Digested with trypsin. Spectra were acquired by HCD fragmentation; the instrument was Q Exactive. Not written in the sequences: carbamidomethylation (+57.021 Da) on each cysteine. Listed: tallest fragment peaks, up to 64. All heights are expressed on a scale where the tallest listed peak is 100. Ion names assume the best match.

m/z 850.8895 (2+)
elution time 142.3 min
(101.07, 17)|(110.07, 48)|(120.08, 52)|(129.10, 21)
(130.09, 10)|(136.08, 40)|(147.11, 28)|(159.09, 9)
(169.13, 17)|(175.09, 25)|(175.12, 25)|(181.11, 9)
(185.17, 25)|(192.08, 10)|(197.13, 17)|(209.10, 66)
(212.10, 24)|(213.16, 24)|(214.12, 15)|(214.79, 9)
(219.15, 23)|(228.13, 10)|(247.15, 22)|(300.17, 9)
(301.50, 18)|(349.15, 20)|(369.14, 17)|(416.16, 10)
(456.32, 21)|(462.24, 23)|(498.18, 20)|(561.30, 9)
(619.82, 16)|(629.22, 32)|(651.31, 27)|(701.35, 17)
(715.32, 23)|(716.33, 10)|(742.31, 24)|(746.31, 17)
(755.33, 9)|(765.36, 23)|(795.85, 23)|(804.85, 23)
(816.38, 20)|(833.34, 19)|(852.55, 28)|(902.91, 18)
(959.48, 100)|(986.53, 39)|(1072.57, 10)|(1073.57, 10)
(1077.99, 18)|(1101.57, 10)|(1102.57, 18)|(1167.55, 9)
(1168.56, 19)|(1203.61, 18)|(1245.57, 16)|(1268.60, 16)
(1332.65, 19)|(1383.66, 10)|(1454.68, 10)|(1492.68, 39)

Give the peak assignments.
175.12 y1 +R
959.48 y7
1072.57 y8 +I
1203.61 y9 +M
1332.65 y10 +E
1492.68 y11 +C
209.10 b2 +AH
369.14 b3 +C
498.18 b4 +E
629.22 b5 +M
742.31 b6 +I
181.11 a2
110.07 H immonium
159.09 W immonium
1073.57 y8 iso1

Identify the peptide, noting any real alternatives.
AHCEMIPIEWVCR, confident, 99%

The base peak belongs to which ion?
The annotation at m/z 959.48 is y7, which stands for the last 7 residues (PIEWVCR), charge 1+.